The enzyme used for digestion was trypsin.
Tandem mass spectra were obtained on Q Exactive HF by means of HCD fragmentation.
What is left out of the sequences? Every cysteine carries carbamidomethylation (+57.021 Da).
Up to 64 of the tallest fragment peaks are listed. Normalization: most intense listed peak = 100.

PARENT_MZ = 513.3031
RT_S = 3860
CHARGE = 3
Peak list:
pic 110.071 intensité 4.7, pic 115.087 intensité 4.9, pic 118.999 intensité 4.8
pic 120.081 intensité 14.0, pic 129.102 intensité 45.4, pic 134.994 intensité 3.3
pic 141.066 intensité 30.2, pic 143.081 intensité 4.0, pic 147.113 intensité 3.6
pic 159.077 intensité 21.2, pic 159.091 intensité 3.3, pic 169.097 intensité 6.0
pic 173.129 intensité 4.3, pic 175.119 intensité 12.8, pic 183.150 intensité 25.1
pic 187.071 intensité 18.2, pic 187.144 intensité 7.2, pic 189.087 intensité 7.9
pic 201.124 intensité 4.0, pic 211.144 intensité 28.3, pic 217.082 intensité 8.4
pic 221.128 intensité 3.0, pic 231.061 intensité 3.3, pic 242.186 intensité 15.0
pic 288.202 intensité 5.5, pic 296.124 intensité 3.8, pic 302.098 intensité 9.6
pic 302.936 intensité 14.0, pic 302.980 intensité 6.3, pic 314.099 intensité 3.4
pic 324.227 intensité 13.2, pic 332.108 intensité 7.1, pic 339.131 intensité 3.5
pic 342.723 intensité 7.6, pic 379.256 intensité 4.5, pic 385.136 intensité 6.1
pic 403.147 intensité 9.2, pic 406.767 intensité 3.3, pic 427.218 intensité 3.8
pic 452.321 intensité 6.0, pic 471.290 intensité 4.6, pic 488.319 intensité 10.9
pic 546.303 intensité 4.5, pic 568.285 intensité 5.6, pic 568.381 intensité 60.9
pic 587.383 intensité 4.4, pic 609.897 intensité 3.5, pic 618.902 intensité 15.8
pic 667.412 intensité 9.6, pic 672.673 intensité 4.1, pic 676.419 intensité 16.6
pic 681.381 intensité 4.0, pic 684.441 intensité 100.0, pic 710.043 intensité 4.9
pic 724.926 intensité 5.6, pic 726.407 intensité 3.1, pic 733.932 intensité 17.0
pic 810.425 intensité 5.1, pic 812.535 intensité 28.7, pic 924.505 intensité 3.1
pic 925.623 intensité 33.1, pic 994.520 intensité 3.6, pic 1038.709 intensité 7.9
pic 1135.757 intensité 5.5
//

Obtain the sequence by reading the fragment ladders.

The 3+ precursor ion, m/z 513.3031, has neutral mass 1536.887 Da.

The y series is read from the C-terminus and starts from water plus a proton (19.018):
y1 175.119: +156.101 = R
y2 288.202: +113.083 = L/I
y4 488.319: +200.117 = a mass that would fit L/I + S, or T + V
y5 587.383: +99.064 = V
y6 684.441: +97.058 = P
y7 812.535: +128.094 = K
y8 925.623: +113.088 = L/I
y9 1038.709: +113.086 = L/I
y10 1135.757: +97.048 = P
Last y -> MH+ (whole peptide): 402.14 = an unassigned stretch

With a proton (1.007) as the starting point, the b ladder from the N-terminus reads:
b 187.071: +186.064 = a mass that would fit W, or A + D, or E + G
b 302.098: +115.027 = D
b 403.147: +101.049 = T

That gives <186.064>DTPLLKPV<200.117>LR; these steps do not settle the rest. I and L are not distinguished.

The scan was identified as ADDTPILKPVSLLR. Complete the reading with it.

The gap of 186.064 is AD, calculated 186.064.
The gap of 200.117 is SL, calculated 200.116.
The whole peptide comes to 1536.888 Da, against 1536.887 measured.

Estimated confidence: high
Peak identities: 684.441 y6, 568.381 y10 2+, 925.623 y8, 812.535 y7, 211.144 PI internal, 183.150 PI-CO internal, 159.077 a2, 187.071 b2, 733.932 y13 2+, 676.419 y12 2+, 618.902 y11 2+, 242.186 LK internal, 324.227 PIL internal, 175.119 y1, 488.319 y4, 667.412 y6-NH3, 302.098 b3, 403.147 b4, 217.082 DT internal, 1038.709 y9, 189.087 DT-CO internal, 342.723 y6 2+, 332.108 DDT internal, 385.136 b4-H2O, 452.321 PILK internal, 724.926 y13-H2O 2+, 288.202 y2, 1135.757 y10, 471.290 y4-NH3, 587.383 y5, 173.129 SL-CO internal, 201.124 SL internal, 427.218 DTPI internal, 609.897 y11-H2O 2+, 314.099 DDT-H2O internal, 406.767 y7 2+, 231.061 DD internal